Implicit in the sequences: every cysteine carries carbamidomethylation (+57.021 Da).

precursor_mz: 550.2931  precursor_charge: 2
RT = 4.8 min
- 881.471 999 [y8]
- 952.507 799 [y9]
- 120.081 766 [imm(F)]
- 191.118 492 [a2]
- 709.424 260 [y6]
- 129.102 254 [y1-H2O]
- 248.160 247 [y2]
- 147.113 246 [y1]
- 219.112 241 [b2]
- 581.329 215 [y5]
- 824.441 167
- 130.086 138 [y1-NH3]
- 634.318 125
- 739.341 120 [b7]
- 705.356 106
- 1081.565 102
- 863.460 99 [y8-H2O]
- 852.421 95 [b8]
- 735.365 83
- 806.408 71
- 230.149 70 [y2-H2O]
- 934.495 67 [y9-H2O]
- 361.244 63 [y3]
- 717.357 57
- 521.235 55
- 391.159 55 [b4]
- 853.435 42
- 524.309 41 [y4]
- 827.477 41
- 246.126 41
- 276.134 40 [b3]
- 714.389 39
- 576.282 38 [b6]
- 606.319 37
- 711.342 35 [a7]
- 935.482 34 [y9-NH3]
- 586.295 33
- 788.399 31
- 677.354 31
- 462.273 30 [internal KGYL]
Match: FAGDKGYLTK
Confidence: 0.99
Molecular formula: C51H78N12O15; Calculated mass: 1098.5710 Da; Mass error: +0.6 ppm; Share of listed intensity explained: 84%; Bonds covered: 9 of 9; Neutral mass: 1098.572 Da; Residues whose order the peaks leave open: none

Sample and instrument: Peptides were produced with trypsin as the protease. The mass spectrometer used for acquisition was Orbitrap Fusion Lumos.